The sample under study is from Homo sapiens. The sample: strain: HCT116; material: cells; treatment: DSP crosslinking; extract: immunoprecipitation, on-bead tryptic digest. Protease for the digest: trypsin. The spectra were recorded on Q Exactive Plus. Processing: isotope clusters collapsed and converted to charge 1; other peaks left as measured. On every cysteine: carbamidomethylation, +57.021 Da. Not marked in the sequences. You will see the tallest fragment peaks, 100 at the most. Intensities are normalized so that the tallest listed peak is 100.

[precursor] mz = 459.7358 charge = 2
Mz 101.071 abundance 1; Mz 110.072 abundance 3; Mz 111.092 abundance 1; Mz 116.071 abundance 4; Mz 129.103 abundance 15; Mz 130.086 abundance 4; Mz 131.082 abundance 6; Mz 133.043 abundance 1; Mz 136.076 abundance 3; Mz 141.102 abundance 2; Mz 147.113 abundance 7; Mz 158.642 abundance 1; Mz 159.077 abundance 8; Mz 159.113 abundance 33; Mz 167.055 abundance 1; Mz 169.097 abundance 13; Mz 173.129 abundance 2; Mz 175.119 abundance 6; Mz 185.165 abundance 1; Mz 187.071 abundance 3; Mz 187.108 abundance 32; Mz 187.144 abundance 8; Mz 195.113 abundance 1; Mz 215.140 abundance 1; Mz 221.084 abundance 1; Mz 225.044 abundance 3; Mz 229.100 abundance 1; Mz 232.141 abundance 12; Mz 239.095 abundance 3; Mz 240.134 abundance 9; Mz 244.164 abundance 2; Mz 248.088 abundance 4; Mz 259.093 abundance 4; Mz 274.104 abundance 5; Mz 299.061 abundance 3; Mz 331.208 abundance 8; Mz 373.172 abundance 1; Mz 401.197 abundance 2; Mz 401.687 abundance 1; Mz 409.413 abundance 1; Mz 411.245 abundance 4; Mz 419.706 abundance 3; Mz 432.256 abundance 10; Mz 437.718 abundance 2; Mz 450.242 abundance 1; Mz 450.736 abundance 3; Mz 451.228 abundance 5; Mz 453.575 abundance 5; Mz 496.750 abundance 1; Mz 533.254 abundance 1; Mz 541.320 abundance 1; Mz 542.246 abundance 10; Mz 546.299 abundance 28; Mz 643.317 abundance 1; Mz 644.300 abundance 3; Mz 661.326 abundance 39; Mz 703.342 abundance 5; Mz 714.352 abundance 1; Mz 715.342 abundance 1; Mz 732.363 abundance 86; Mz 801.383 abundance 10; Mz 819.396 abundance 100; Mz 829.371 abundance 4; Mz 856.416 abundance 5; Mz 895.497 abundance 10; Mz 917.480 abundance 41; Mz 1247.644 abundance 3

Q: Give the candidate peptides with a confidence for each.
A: VSADNTVGR (prob. 99%)

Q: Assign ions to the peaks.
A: y1+ (175.119), y2+ (232.141), y3+ (331.208), y4+ (432.256), y5+ (546.299), y6+ (661.326), y7+ (732.363), y8+ (819.396), b2+ (187.108), b4+ (373.172), y6-H2O+ (643.317), y6-NH3+ (644.300), y7-H2O+ (714.352), y7-NH3+ (715.342), y8-H2O+ (801.383), y8-H2O++ (401.197), y8-NH3++ (401.687), b2-H2O+ (169.097), b3-H2O+ (240.134), a2+ (159.113), internal SA-CO (131.082), internal SA (159.077), internal AD (187.071), internal SAD (274.104)

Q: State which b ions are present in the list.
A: b2 and b4.

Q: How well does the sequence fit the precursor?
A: +0.4 ppm, based on a calculated m/z of 459.7356.

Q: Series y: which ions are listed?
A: y1, y2, y3, y4, y5, y6, y7 and y8.